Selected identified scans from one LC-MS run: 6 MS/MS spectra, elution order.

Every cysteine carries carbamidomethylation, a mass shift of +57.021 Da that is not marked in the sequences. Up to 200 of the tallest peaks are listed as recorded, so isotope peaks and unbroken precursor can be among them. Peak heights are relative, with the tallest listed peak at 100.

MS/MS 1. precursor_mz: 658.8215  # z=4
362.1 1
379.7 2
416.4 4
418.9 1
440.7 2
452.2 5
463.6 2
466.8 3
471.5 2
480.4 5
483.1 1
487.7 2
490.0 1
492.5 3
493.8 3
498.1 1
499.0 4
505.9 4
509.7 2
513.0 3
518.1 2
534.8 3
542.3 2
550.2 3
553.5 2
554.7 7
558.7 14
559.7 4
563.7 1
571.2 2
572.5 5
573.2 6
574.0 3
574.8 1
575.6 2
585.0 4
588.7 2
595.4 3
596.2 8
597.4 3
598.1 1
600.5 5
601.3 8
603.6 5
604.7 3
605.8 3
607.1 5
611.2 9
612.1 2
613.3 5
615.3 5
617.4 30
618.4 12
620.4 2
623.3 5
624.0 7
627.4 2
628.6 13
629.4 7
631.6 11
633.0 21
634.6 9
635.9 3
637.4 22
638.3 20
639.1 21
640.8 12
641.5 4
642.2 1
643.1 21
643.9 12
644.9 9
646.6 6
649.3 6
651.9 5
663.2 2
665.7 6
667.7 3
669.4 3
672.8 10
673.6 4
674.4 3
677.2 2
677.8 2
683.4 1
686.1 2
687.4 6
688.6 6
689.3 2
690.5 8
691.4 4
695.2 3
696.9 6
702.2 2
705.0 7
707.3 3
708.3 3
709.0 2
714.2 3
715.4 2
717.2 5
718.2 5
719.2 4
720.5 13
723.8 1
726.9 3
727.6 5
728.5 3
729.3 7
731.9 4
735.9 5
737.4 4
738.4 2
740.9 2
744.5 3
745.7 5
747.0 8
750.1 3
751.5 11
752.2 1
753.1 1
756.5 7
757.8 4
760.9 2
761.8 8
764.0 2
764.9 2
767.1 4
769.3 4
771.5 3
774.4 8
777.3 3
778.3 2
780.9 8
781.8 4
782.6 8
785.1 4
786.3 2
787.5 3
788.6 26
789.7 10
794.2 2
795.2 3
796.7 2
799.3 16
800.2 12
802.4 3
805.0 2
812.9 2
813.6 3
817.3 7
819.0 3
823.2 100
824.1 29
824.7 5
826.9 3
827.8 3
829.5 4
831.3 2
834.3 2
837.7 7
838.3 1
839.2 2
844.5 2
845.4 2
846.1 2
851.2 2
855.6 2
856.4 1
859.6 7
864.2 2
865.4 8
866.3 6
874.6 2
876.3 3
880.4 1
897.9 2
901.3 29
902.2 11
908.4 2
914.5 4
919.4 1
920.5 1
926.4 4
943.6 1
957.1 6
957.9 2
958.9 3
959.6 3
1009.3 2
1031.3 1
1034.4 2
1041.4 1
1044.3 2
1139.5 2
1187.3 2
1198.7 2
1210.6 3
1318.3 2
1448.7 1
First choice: ERARGEELDEDLFLQLTGGHEAF [0.95]
Bond coverage: 5 of 22; Observed mass: 2631.257 Da
Fragment assignments: [(823.2, "b22+++"), (617.4, "y6+"), (901.3, "b15++"), (639.1, "b16+++"), (558.7, "b14+++"), (618.4, "y6+ 13C"), (672.8, "b17+++")]

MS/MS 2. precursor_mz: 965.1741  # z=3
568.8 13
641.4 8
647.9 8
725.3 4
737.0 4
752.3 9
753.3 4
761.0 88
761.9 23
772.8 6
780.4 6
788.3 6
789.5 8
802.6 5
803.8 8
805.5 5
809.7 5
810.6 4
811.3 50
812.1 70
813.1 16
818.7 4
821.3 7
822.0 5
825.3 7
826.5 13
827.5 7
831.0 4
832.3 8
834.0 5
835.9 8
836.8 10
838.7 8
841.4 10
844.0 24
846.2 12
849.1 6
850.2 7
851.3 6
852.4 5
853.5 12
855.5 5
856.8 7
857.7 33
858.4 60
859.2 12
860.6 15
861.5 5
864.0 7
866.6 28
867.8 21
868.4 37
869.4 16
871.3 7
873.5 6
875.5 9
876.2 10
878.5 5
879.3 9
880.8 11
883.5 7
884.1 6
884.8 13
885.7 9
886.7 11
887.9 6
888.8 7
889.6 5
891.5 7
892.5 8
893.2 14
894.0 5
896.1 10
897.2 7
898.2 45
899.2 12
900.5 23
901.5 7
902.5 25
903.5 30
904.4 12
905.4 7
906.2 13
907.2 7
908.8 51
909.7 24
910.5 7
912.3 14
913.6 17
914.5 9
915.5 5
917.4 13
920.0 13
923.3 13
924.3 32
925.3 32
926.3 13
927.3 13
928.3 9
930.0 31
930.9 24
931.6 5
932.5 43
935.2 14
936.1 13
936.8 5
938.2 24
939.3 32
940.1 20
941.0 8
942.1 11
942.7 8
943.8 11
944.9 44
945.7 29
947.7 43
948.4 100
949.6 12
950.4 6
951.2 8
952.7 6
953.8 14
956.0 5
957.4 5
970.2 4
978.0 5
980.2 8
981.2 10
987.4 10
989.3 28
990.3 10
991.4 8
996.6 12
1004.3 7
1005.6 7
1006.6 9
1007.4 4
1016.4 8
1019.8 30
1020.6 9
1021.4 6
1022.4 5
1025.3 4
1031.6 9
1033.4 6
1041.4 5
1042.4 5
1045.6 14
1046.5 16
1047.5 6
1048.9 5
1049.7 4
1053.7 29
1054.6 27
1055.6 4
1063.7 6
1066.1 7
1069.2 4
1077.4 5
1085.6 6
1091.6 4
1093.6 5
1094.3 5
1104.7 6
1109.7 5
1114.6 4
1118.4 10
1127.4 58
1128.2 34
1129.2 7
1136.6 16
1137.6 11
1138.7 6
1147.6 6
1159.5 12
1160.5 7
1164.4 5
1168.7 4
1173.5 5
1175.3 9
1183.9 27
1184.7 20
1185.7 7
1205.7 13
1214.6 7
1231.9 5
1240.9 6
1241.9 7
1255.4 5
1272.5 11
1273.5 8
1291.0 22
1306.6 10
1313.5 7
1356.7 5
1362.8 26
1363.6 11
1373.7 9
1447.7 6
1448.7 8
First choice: VADELLFEELLTPEGAHIRQELNTR [0.90]
Bond coverage: 9 of 24; Observed mass: 2892.500 Da
Fragment assignments: [(761.0, "y13++"), (1127.4, "y19++"), (908.8, "y23+++"), (811.3, "y14++"), (868.4, "y15++"), (924.3, "y16++ or b17-H2O++"), (1053.7, "y18++"), (989.3, "y17++ or b18++"), (1183.9, "y20++"), (1046.5, "b9+"), (917.4, "b8+"), (1159.5, "b10+"), (1373.7, "b12+"), (641.4, "b6+"), (1160.5, "b10+ 13C"), (1047.5, "b9+ 13C")]

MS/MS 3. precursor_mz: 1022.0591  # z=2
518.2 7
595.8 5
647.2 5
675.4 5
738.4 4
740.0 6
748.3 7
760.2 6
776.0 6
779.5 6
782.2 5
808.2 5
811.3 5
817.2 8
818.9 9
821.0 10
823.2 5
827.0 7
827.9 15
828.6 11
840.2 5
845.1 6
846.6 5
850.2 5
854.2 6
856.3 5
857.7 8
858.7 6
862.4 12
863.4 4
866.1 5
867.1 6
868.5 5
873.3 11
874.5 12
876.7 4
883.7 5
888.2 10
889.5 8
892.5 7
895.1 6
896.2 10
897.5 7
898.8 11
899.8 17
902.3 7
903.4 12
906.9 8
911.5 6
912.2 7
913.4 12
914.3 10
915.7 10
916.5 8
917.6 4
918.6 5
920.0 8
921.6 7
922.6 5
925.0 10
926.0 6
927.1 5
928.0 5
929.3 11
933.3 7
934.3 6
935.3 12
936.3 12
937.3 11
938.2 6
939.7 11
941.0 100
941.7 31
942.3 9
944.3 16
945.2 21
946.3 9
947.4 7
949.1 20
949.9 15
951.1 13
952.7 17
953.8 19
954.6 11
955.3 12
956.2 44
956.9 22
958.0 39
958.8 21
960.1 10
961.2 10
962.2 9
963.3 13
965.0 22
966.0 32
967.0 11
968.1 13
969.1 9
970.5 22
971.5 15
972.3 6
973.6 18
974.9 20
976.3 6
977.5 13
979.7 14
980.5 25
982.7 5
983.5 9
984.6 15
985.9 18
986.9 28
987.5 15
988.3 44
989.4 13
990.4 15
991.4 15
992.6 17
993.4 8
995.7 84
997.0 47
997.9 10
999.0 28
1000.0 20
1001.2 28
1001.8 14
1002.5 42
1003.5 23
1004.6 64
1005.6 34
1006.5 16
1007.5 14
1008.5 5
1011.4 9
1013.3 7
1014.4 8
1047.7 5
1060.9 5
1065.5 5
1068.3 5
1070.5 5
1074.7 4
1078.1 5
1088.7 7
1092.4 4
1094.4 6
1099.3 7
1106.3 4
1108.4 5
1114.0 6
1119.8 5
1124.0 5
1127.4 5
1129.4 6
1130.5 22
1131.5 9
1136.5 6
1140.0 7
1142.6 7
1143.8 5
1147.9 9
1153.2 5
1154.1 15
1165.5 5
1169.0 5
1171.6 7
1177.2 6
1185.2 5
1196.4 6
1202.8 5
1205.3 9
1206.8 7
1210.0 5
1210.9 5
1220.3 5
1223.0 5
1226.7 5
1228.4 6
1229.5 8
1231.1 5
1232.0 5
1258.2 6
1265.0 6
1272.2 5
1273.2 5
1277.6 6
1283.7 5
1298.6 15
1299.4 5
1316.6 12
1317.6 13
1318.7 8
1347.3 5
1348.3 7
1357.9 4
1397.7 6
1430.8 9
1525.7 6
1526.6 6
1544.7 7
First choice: LSEVANLWKELLEATAQK [0.90]
Bond coverage: 7 of 17; Observed mass: 2042.104 Da
Fragment assignments: [(1002.5, "y9+"), (966.0, "y17++"), (1003.5, "y9+ 13C"), (1130.5, "y10+"), (913.4, "b8+"), (1316.6, "y11+"), (873.3, "y8+"), (1131.5, "y10+ 13C"), (857.7, "y15++"), (1283.7, "b11+")]

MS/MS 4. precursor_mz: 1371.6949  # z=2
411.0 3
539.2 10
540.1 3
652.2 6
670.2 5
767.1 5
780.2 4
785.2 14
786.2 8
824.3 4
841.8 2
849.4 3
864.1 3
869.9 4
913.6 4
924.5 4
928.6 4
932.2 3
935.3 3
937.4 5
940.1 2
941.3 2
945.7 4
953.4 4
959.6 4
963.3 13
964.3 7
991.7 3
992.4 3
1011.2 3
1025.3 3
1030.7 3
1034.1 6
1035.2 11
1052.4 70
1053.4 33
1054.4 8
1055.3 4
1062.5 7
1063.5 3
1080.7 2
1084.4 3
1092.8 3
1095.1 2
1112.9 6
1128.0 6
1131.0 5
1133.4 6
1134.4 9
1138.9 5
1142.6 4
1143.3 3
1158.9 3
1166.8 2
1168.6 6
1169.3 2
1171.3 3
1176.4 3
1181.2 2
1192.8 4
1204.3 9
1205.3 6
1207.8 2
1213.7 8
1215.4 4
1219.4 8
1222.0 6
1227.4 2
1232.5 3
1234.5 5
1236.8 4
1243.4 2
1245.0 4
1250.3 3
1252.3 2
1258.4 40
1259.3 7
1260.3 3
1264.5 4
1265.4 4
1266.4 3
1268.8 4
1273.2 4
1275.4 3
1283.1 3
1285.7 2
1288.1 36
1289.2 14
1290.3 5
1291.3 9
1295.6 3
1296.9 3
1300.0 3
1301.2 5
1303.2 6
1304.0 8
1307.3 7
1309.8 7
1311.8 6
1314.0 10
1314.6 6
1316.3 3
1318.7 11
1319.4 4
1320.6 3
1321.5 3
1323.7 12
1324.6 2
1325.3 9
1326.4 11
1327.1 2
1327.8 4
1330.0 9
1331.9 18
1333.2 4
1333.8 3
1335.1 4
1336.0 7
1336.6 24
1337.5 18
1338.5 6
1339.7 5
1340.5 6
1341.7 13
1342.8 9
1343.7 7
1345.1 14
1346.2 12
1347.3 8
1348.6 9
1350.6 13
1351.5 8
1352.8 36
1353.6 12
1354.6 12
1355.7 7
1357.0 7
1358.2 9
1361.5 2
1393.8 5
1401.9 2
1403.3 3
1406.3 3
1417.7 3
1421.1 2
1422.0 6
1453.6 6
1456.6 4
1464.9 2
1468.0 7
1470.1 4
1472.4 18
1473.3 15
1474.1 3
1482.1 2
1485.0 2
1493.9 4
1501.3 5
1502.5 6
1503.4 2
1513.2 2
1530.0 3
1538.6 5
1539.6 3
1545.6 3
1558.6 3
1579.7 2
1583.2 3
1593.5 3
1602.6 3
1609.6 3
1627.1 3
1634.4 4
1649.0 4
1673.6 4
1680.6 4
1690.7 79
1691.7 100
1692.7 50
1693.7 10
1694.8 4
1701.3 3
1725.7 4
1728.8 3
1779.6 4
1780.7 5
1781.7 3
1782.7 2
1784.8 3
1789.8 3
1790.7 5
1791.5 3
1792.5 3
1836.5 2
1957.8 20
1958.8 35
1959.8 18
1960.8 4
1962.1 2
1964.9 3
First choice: EGELQLDPAVPELFAAVNASCVVWK [0.90]
Bond coverage: 10 of 24; Observed mass: 2741.375 Da
Fragment assignments: [(1691.7, "y15+ 13C"), (1690.7, "y15+"), (1052.4, "b10+"), (1053.4, "b10+ 13C"), (1957.8, "y18+"), (785.2, "b7+"), (963.3, "y8+"), (539.2, "b5-H2O+"), (786.2, "b7+ 13C"), (1062.5, "y9+"), (964.3, "y8+ 13C"), (652.2, "b6-H2O+"), (670.2, "b6+"), (1538.6, "b14+"), (953.4, "b9+"), (1680.6, "b16+"), (849.4, "y7+"), (935.3, "b9-H2O+"), (1789.8, "y16+"), (1063.5, "y9+ 13C"), (1964.9, "b19+"), (1609.6, "b15+"), (1539.6, "b14+ 13C")]

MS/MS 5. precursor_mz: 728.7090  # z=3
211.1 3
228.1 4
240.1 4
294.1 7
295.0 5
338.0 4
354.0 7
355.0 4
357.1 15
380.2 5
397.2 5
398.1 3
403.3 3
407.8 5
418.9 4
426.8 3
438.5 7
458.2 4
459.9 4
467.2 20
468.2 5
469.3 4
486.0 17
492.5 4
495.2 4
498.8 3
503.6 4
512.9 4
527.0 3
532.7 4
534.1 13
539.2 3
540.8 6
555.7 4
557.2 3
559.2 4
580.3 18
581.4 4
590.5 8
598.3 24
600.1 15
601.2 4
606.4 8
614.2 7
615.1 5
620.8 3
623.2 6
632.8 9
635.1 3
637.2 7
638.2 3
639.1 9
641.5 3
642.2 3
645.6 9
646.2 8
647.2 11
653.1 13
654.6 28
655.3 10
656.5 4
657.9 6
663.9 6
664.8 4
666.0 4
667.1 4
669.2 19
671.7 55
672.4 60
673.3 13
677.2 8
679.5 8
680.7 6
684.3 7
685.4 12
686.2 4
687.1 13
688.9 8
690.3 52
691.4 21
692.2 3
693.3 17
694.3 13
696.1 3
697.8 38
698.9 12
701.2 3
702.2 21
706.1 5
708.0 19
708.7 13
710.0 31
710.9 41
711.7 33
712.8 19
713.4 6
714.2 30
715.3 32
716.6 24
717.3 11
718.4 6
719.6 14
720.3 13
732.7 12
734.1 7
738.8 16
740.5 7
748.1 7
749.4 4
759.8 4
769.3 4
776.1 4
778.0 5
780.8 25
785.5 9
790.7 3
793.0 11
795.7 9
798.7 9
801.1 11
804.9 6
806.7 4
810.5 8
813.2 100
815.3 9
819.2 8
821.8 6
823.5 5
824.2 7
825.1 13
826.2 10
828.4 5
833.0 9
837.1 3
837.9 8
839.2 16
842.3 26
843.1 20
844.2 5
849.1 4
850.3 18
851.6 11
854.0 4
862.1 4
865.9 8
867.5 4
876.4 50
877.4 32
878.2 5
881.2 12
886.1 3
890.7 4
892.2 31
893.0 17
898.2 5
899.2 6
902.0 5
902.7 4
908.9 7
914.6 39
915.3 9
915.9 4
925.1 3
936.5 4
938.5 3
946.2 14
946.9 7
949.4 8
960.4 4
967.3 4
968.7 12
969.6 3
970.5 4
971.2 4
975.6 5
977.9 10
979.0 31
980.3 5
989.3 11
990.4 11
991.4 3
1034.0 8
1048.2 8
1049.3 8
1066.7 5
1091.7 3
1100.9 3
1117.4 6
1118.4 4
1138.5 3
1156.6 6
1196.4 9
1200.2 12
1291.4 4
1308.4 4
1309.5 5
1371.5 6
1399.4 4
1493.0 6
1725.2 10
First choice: [Acetyl]-SVQENELPQQLWPWIFK [0.99]
Bond coverage: 10 of 16; Observed mass: 2183.105 Da
Fragment assignments: [(671.7, "y10++"), (690.3, "y5+"), (876.4, "y6+"), (914.6, "y14++"), (877.4, "y6+ 13C"), (979.0, "y15++"), (654.6, "b11++"), (842.3, "b7+"), (598.3, "b10++"), (691.4, "y5+ 13C"), (850.3, "y13++"), (486.0, "b4+"), (738.8, "b12-H2O++"), (600.1, "b5+"), (357.1, "b3+"), (946.2, "b15++"), (534.1, "b9++"), (793.0, "y12++"), (989.3, "y7+"), (294.1, "y2+"), (601.2, "b5+ 13C")]

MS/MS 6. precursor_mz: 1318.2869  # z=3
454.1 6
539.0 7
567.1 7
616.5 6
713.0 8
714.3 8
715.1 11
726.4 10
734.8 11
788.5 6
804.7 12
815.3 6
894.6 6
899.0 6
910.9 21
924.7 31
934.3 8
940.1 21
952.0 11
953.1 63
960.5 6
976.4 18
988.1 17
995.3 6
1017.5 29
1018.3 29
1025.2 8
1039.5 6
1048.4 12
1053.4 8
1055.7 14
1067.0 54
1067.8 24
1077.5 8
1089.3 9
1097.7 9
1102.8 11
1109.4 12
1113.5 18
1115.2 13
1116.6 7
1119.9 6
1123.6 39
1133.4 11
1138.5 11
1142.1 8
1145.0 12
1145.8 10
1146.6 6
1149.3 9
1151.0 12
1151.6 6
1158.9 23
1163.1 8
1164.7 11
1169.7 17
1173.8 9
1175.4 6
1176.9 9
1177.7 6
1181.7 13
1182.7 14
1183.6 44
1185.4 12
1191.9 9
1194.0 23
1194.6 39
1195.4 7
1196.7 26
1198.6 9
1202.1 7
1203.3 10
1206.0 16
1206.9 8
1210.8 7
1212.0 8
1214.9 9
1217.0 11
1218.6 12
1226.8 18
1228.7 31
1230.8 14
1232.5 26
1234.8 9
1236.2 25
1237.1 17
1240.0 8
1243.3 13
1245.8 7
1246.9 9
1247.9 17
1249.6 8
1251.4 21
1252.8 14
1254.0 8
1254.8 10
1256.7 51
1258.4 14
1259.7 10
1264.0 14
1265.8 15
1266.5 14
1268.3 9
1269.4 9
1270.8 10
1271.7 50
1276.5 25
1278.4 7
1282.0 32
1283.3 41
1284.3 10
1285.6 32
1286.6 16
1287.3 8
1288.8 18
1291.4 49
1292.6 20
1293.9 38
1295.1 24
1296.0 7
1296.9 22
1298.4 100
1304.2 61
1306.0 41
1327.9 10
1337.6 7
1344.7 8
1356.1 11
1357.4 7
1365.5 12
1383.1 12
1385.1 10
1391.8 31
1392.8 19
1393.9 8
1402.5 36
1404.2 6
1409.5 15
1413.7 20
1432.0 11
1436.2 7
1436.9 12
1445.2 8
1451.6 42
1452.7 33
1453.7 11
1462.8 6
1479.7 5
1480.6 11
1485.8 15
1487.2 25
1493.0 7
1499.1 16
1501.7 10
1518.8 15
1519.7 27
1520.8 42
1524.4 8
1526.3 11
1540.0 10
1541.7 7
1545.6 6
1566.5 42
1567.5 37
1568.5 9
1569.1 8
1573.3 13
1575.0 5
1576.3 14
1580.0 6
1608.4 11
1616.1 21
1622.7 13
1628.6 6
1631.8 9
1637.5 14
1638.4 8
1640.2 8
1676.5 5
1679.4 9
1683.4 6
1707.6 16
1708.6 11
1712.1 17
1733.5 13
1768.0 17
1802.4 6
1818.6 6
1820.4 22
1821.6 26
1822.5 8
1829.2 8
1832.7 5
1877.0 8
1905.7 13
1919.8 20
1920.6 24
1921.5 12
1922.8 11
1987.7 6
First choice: [Gln->pyro-Glu]-QVDSSGAIDTQQHEEVIVEGPLADPGDLEADIESFMK [0.90]
Bond coverage: 10 of 36; Observed mass: 3951.839 Da
Fragment assignments: [(953.1, "y18++"), (1067.0, "y20++"), (1566.5, "y14+"), (1451.6, "y13+"), (1123.6, "y21++"), (1567.5, "y14+ 13C"), (1452.7, "y13+ 13C"), (924.7, "y17++"), (1017.5, "y19++"), (1920.6, "b18+ 13C"), (1158.9, "b22++"), (1919.8, "b18+"), (1707.6, "b16+"), (1182.7, "y10+"), (1708.6, "b16+ 13C"), (1025.2, "b19++"), (1337.6, "y12-NH3+"), (960.5, "b18++"), (1479.7, "b14+")]

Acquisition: The protease here was trypsin. The technique used to fragment the peptides was CID. Fragments were measured at unit resolution, so match them within 0.5 m/z.